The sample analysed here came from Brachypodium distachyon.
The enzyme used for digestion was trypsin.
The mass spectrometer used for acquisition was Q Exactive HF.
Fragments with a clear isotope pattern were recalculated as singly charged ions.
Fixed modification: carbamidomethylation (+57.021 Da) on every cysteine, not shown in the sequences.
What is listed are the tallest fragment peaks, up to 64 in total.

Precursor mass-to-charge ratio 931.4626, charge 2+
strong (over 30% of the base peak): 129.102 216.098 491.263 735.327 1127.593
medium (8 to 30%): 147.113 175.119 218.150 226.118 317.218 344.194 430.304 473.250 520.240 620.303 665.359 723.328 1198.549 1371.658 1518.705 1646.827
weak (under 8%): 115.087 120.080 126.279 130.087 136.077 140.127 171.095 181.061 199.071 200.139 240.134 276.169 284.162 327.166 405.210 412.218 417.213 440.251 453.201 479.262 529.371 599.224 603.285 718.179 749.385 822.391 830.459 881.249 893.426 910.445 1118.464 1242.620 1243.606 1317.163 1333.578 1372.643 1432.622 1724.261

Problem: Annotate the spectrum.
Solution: 120.08 (immonium F), 129.10 (y1-H2O), 130.09 (y1-NH3), 147.11 (y1), 199.07 (b2-NH3), 200.14 (y2-H2O), 216.10 (b2), 218.15 (y2), 276.17 (internal-KF), 317.22 (y3), 327.17 (b3-NH3), 344.19 (b3), 405.21 (internal-KFE), 430.30 (y4), 473.25 (b4-H2O), 491.26 (b4), 520.24 (internal-KFED), 529.37 (y5), 603.29 (b5-NH3), 620.30 (b5), 735.33 (b6), 830.46 (y8), 1127.59 (y11), 1242.62 (y12), 1371.66 (y13), 1432.62 (b13), 1646.83 (y15)

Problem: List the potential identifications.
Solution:
1) SQKFEDPAEGEDVLVAK - 99%

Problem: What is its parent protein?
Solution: V-type proton ATPase catalytic subunit A (LOC100837180, I1HXT6), residues 585 to 601; it is shared, with other genes numbering 1.